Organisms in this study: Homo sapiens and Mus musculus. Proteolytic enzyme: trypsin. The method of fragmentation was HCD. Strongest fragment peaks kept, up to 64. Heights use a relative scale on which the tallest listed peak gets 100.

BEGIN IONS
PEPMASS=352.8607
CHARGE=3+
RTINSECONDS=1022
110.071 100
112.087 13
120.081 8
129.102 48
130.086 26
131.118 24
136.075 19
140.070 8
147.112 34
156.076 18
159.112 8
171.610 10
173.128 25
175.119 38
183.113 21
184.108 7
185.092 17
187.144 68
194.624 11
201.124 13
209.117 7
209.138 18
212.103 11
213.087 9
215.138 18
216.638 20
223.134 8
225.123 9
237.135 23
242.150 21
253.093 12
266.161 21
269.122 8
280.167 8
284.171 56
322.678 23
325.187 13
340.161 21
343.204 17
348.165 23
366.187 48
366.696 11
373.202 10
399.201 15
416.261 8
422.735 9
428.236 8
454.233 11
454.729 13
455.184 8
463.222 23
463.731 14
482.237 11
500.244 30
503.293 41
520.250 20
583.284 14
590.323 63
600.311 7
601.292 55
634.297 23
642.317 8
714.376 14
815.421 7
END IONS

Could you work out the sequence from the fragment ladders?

The precursor ion (m/z 352.8607, charge 3+) has a neutral mass of 1055.560 Da.

With water plus a proton (19.018) as the starting point, the y ladder from the C-terminus reads:
y1 147.112: +128.094 = K
y2 284.171: +137.059 = H
y3 399.201: +115.030 = D
y4 500.244: +101.043 = T
y5 601.292: +101.048 = T
y6 714.376: +113.084 = L/I
y7 815.421: +101.045 = T
Delta mass, final y ion to intact peptide (MH+): 241.15 = possibly L/I + Q (order not shown)

These steps get as far as {241.15}TLTTDHK, leaving the gaps open. L stands for leucine or isoleucine, which have the same mass.

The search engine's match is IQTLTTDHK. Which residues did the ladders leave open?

IQ weighs 241.143, for the gap of 241.15.
The peptide's calculated mass is 1055.561 Da.

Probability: 99%
Fragment ions:
- Imm-H, 110.071
- y1-H2O, 129.102
- y1-NH3, 130.086
- y1, 147.112
- b2-NH3, 225.123
- b2, 242.150
- y2-H2O, 266.161
- y2, 284.171
- b3-H2O, 325.187
- y3, 399.201
- internal TTDH, 455.184
- y8-NH3++, 463.731
- y4-H2O, 482.237
- y4, 500.244
- y5-H2O, 583.284
- y5, 601.292
- y6, 714.376
- y7, 815.421